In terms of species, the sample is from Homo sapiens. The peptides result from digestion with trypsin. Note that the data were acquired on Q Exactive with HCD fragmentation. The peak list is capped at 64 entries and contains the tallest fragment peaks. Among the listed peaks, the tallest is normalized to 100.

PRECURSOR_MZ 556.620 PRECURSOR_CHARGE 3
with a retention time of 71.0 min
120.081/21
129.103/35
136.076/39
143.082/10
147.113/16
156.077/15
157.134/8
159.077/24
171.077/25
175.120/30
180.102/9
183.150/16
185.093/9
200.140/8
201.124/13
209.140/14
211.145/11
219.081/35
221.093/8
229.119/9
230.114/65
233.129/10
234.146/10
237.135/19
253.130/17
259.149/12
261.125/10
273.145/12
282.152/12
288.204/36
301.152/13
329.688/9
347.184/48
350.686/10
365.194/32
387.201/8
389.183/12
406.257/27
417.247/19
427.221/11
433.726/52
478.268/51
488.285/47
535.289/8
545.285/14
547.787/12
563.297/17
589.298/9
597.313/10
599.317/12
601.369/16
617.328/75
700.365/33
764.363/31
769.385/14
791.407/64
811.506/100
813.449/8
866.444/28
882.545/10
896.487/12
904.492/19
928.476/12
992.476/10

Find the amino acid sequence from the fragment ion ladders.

With m/z 556.620 and charge 3+, the precursor has a neutral mass of 1666.838 Da.

With water plus a proton (19.018) as the starting point, the y ladder from the C-terminus reads:
y1 175.120: +156.102 = R
y2 288.204: +113.084 = L/I
y3 417.247: +129.043 = E
y4 488.285: +71.038 = A
y5 617.328: +129.043 = E
y6 764.363: +147.035 = M(+15.99)
y8 992.476: +228.113 = a gap (could be D + L/I, or E + V, or M + P, in either order)
The last y ion falls 675.37 short of MH+, which corresponds to residues left unassigned

Here is the b series, read from the N-terminus and starting from a proton (1.007):
b2 237.135: +236.128 = a gap (could be H + V, in either order)
b3 365.194: +128.059 = Q
b5 563.297: +198.103 = a gap (could be P + T, in either order)
b7 791.407: +228.110 = a gap (could be D + L/I, or E + V, or M + P, in either order)
b8 904.492: +113.085 = L/I

Between the cleavages of b 563.297 and y 992.476, by the precursor mass: 113.08 = L/I
Between the cleavages of b 791.407 and y 992.476, by the precursor mass: 115.03 = D

Reading, N- to C-terminus: {236.128}Q{198.103}LDLM[Oxidation]EAELR (unresolved stretches are given as masses). L = Leu or Ile.

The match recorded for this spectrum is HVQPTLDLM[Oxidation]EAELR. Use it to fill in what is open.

236.128 = HV (calculated 236.127)
198.103 = PT (calculated 198.100)
Whole peptide: calculated 1666.835 Da, measured 1666.838.

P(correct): 99%
Interpreted peaks: 175.120 [y1], 288.204 [y2], 417.247 [y3], 488.285 [y4], 617.328 [y5], 764.363 [y6], 992.476 [y8], 237.135 [b2], 365.194 [b3], 563.297 [b5], 282.152 [b5^2], 791.407 [b7], 904.492 [b8], 599.317 [y5-H2O], 700.365 [y6-CH4SO], 813.449 [y7-CH4SO], 928.476 [y8-CH4SO], 347.184 [b3-H2O], 545.285 [b5-H2O], 273.145 [b5-H2O^2], 329.688 [b6-H2O^2], 387.201 [b7-H2O^2], 209.140 [a2], 535.289 [p-CH4SO^3], 427.221 [internal PTLD]